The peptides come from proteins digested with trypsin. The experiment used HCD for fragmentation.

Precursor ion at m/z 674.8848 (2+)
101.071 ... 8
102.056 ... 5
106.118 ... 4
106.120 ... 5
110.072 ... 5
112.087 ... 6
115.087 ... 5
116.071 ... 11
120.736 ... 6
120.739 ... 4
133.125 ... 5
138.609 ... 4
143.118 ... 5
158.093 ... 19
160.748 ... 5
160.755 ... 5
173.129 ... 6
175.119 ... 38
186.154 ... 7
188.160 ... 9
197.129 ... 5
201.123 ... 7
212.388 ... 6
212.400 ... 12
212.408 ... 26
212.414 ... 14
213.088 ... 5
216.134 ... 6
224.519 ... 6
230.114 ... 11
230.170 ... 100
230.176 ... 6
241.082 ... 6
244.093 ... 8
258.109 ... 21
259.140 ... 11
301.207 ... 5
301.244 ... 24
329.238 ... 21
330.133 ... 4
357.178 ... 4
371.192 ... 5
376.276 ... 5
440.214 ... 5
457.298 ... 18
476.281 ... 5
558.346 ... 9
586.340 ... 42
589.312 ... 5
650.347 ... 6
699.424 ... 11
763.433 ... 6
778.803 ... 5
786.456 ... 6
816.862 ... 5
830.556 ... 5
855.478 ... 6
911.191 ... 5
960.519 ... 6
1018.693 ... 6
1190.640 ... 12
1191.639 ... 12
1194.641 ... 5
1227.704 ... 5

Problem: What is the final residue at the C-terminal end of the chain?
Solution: Arginine (R)

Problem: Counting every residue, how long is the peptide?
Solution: 10 residues long.

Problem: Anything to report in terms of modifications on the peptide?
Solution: Yep: a TMT 6/10/11-plex tag on the N-terminus.

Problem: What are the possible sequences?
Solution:
1. (+229.16)-VQELSSSLTR	99%

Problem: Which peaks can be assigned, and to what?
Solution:
| m/z | ion |
|---|---|
| 101.071 | imm(Q) |
| 102.056 | imm(E) |
| 112.087 | imm(R-NH3) |
| 158.093 | y1-NH3 |
| 175.119 | y1 |
| 230.170 | cleaved tag |
| 259.140 | y2-NH3 |
| 301.244 | a1 |
| 329.238 | b1 |
| 371.192 | internal-QEL |
| 457.298 | b2 |
| 476.281 | y4 |
| 558.346 | a3 |
| 586.340 | b3 |
| 650.347 | y6 |
| 699.424 | b4 |
| 763.433 | y7 |
| 786.456 | b5 |
| 855.478 | b6-H2O |
| 960.519 | b7 |